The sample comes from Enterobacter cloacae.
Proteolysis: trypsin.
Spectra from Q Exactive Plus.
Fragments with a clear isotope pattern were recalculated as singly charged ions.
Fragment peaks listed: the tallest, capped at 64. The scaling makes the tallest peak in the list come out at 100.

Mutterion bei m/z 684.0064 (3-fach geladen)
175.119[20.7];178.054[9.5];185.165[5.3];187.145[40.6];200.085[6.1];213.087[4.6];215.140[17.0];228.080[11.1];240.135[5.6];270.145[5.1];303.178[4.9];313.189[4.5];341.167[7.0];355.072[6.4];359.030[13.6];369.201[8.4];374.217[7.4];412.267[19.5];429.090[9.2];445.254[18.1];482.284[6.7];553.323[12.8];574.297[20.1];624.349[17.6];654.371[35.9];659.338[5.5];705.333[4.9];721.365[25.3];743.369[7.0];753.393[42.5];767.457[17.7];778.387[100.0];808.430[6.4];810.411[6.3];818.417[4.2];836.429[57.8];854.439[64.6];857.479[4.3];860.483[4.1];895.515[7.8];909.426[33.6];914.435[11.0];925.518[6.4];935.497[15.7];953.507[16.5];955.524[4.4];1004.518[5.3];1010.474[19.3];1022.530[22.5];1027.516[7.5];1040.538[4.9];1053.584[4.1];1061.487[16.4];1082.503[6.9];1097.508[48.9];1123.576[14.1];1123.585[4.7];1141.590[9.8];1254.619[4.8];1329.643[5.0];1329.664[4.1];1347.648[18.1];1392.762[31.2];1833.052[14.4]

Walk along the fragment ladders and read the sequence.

The precursor is at m/z 684.0064, its charge is 3+, and its neutral mass is 2048.997 Da.

y ladder as read from the C-terminus, with water plus a proton (19.018) as the base:
y1 175.119: +156.101 = R
y2 303.178: +128.059 = Q
y3 374.217: +71.039 = A
y4 445.254: +71.037 = A
y5 574.297: +129.043 = E
y6 721.365: +147.068 = F
y7 778.387: +57.022 = G
y8 909.426: +131.039 = M
y9 1010.474: +101.048 = T
y10 1097.508: +87.034 = S
MH+ exceeds the last y ion by 952.50, corresponding to unidentified residues

Take a proton (1.007) as the start and read the b series from the N-terminus:
b? 412.267: +411.260 = unidentified residues
b? 624.349: +212.082 = perhaps D + P (order unknown)
b? 753.393: +129.044 = E
b? 854.439: +101.046 = T
b? 953.507: +99.068 = V
b? 1040.538: +87.031 = S
b? 1141.590: +101.052 = T
b? 1329.643: +188.053 = perhaps G + M (order unknown)

Reading, N- to C-terminus: <411.260><212.082>ETVSTMGFEAAQR (unresolved stretches are given as masses).

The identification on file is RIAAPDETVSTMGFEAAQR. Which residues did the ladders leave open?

- RIAA: calculated 411.259, observed 411.260
- PD: calculated 212.080, observed 212.082
Peptide mass: 2048.995 Da (calculated).

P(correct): 99%
Fragment matches:
175.119  y1
213.087  internal-PD
240.135  internal-AAP
303.178  y2
374.217  y3
412.267  b4
445.254  y4
574.297  y5
624.349  b6
721.365  y6
753.393  b7
778.387  y7
836.429  b8-H2O
854.439  b8
909.426  y8
925.518  a9
935.497  b9-H2O
953.507  b9
1010.474  y9
1022.530  b10-H2O
1040.538  b10
1097.508  y10
1123.576  b11-H2O
1141.590  b11
1254.619  b12-H2O
1329.643  b13